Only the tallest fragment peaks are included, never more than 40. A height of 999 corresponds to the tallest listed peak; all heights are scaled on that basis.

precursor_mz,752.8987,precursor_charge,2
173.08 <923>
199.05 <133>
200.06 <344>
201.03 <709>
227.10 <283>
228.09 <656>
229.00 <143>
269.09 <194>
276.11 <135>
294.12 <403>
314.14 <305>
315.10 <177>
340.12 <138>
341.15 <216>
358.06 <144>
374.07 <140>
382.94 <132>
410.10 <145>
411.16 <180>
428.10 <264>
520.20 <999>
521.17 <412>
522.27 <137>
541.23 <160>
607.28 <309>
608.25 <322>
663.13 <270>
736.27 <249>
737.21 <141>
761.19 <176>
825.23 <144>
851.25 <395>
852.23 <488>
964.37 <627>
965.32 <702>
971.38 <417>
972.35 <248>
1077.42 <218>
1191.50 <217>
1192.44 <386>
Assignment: SLINILDESPEFK
Estimated confidence: confident
Close rivals: n/a
Modifications: none
Mass error: +0.5 ppm
Intensity explained: 53%
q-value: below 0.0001
Protein match: ATP synthase subunit delta (atpH, Q112Z5)
Residues: 35-47
Observed mass: 1503.783 Da
Order taken from the database: S1-L2, P10-E11, F12-K13
Peak labels: 294.12 is y2 | 520.20 is y4 | 607.28 is y5 | 736.27 is y6 | 851.25 is y7 | 964.37 is y8 | 1077.42 is y9 | 1191.50 is y10 | 201.03 is b2 | 314.14 is b3 | 428.10 is b4 | 541.23 is b5 | 276.11 is y2-H2O | 410.10 is b4-H2O | 411.16 is b4-NH3 | 173.08 is a2 | 521.17 is y4 isotope | 737.21 is y6 isotope

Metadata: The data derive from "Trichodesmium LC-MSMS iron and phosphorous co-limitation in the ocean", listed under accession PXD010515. Origin (species): Trichodesmium erythraeum IMS101. Sample conditions: strain: IMS101. Proteolysis was carried out with trypsin. Data acquired on Orbitrap Fusion. The fragment scans are low resolution (about ±0.5 m/z).